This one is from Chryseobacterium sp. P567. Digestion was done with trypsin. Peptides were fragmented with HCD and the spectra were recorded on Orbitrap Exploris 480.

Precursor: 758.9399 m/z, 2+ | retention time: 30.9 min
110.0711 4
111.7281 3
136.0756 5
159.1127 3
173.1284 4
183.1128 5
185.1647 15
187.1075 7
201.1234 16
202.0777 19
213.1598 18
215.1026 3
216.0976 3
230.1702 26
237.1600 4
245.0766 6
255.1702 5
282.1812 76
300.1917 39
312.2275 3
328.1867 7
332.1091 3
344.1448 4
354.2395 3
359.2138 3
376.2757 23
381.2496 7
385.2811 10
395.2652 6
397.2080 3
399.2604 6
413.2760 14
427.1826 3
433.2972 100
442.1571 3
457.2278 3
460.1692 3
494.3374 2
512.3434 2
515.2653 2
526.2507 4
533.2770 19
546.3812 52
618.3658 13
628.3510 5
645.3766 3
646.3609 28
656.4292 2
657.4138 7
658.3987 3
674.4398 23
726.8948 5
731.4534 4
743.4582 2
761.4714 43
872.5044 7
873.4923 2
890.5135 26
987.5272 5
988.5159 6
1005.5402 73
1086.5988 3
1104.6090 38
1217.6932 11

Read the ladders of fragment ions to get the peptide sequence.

Precursor at m/z 758.9399 and 2+, hence neutral mass 1515.865 Da.

The y ions, taken from the C-terminus, build up from water plus a proton (19.018):
y1 376.2757: +357.2579 = K(+229.16)
y2 433.2972: +57.0215 = G
y3 546.3812: +113.0840 = L/I
y4 674.4398: +128.0586 = Q
y5 761.4714: +87.0316 = S
y6 890.5135: +129.0421 = E
y7 1005.5402: +115.0267 = D
y8 1104.6090: +99.0688 = V
y9 1217.6932: +113.0842 = L/I
Last y -> MH+ (whole peptide): 299.18 = perhaps L/I + W (order unknown)

b fragments, read from the N-terminus, starting with one proton (1.007):
b2 201.1234: +200.1161 = perhaps L/I + S, or T + V (order unknown)
b3 300.1917: +99.0683 = V
b4 413.2760: +113.0843 = L/I
b5 512.3434: +99.0674 = V

Together the steps give [gap 200.1161]VLVDESQLGK(tmt), with each open stretch written as its mass. Any L could be I.

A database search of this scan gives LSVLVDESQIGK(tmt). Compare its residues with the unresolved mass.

200.1161 Da is LS, whose residues add up to 200.116.
Whole peptide: calculated 1515.871 Da, measured 1515.865.

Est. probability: 99%
Ion assignments: y1 +K(tmt) = 376.2757, y2 +G = 433.2972, y3 +I = 546.3812, y4 +Q = 674.4398, y5 +S = 761.4714, y6 +E = 890.5135, y7 +D = 1005.5402, y8 +V = 1104.6090, y9 +L = 1217.6932, b2 +LS = 201.1234, b3 +V = 300.1917, b4 +L = 413.2760, b5 +V = 512.3434, y4-H2O = 656.4292, y4-NH3 = 657.4138, y5-H2O = 743.4582, y6-H2O = 872.5044, y6-NH3 = 873.4923, y7-H2O = 987.5272, y7-NH3 = 988.5159, y8-H2O = 1086.5988, b2-H2O = 183.1128, b3-H2O = 282.1812, b4-H2O = 395.2652, b5-H2O = 494.3374, a2 = 173.1284, a4 = 385.2811, internal SV-CO = 159.1127, internal VL-CO = 185.1647, internal SV = 187.1075, internal VL = 213.1598, internal VD = 215.1026, internal SQ = 216.0976, internal DE = 245.0766, internal VLV = 312.2275, internal LVD = 328.1867, internal DES = 332.1091, internal VDE = 344.1448, internal SVLV = 399.2604, internal LVDE = 457.2278, internal DESQ = 460.1692, cleaved tag = 230.1702